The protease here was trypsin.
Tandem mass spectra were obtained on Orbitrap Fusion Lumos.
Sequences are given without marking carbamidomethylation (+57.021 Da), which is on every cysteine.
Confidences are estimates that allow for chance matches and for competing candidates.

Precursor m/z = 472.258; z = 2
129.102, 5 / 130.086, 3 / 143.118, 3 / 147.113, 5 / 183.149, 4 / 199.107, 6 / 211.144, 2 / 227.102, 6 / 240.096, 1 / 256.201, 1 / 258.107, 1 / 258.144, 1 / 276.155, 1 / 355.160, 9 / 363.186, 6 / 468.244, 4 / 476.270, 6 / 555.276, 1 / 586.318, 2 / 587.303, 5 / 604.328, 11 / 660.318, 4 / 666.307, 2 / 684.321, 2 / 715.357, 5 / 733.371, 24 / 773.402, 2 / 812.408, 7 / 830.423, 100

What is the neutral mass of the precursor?
Result 942.501 Da; calc: (m/z − 1.00728) × 2.

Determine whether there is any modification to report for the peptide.
None to report.

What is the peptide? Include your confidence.
1. LPEQLSEK, probability 0.99

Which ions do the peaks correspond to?
  129.10 y(1)-18
  130.09 y(1)-17
  147.11 y(1)
  183.15 a(2)
  199.11 internal PE-28
  211.14 b(2)
  227.10 internal PE
  240.10 internal EQ-18
  258.11 internal EQ
  258.14 y(2)-18
  276.16 y(2)
  355.16 internal PEQ
  363.19 y(3)
  468.24 b(4)
  476.27 y(4)
  555.28 internal PEQLS
  586.32 y(5)-18
  587.30 y(5)-17
  604.33 y(5)
  684.32 internal PEQLSE
  715.36 y(6)-18
  733.37 y(6)
  812.41 y(7)-18
  830.42 y(7)

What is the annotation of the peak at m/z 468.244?
You are looking at b(4) at m/z 468.244, which corresponds to the first 4 residues (LPEQ), charge 1+.

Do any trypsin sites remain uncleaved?
No missed sites.

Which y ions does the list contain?
y1, y2, y3, y4, y5, y6 and y7.